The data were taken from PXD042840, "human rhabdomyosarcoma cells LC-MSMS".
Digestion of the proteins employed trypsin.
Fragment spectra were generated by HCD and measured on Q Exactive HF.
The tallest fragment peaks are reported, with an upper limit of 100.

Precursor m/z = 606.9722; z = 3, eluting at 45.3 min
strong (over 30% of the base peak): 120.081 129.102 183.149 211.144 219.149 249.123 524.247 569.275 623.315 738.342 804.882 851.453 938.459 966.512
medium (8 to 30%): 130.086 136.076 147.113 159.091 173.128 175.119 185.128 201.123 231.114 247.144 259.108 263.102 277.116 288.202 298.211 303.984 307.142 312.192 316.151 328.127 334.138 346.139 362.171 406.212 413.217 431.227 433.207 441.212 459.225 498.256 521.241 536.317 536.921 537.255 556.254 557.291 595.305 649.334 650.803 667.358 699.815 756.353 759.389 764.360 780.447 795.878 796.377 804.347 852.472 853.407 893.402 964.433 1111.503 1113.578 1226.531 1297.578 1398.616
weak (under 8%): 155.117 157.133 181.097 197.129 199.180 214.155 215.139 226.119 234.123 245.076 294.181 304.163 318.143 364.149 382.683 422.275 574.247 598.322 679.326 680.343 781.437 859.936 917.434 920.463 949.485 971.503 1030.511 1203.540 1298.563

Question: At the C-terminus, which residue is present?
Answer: Lysine, K.

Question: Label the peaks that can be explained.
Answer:
147.113  y1 +K
307.142  y2 +C(+57.02)
406.212  y3 +V
521.241  y4 +D
649.334  y5 +K
764.360  y6 +D
382.683  y6²⁺
893.402  y7 +E
964.433  y8 +A
1111.503  y9 +F
556.254  y9²⁺
1226.531  y10 +D
1297.578  y11 +A
1398.616  y12 +T
699.815  y12²⁺
756.353  y13²⁺ +L
804.882  y14²⁺ +P
536.921  y14³⁺
853.407  y15²⁺ +P
569.275  y15³⁺
211.144  b2 +LP
129.102  y1-H2O
130.086  y1-NH3
795.878  y14-H2O²⁺
796.377  y14-NH3²⁺
183.149  a2
294.181  internal PLT-H2O
312.192  internal PLT
334.138  internal ADF
498.256  internal PLTAD
595.305  internal PPLTAD
120.081  Imm-F
537.255  y14³⁺ 13C

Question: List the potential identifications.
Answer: LPPLTADFAEDKDVC(+57.02)K, 0.99